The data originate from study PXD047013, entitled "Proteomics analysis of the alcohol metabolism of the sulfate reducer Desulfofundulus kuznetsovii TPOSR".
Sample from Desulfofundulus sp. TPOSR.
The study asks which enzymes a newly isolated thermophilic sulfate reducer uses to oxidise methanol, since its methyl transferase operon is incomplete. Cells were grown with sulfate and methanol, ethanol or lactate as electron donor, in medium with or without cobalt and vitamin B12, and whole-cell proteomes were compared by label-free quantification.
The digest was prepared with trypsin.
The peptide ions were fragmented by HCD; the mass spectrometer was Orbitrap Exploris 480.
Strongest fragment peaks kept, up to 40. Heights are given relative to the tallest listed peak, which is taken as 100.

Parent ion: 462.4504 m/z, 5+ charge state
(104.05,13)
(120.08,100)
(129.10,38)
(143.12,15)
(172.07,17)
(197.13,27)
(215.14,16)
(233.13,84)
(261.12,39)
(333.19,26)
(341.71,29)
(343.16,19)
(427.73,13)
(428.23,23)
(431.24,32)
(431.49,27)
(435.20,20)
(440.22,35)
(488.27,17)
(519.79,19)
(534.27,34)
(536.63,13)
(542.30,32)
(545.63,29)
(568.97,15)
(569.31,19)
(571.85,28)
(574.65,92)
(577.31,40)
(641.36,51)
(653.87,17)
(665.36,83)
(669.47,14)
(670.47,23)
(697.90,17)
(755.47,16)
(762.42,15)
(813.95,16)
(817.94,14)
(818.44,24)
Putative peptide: VGEGPFPTELKDALGDHIRTR
Est. probability: 0.99
Calculated mass: 2307.1971 Da | Precursor error: +8.0 ppm | Matched intensity: 43% | Bond coverage: 11 of 20 | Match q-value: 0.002 | Protein match: Adenylosuccinate synthetase (purA, A0A1M6D4E7) | Protein positions: 272-292 | Precursor neutral mass: 2307.216 Da | Order taken from the database: V1-G4, A13-L14, G15-D16, H17-R21
Peak annotations: y(5)++ 341.71, y(7)++ 427.73, y(9)++ 519.79, y(10)++ 577.31, y(11)++ 641.36, y(12)++ 697.90, y(13)++ 762.42, y(14)+++ 542.30, y(15)+++ 574.65, b(4) 343.16, b(5) 440.22, b(11)-H2O++ 569.31, a(2) 129.10, Imm-F 120.08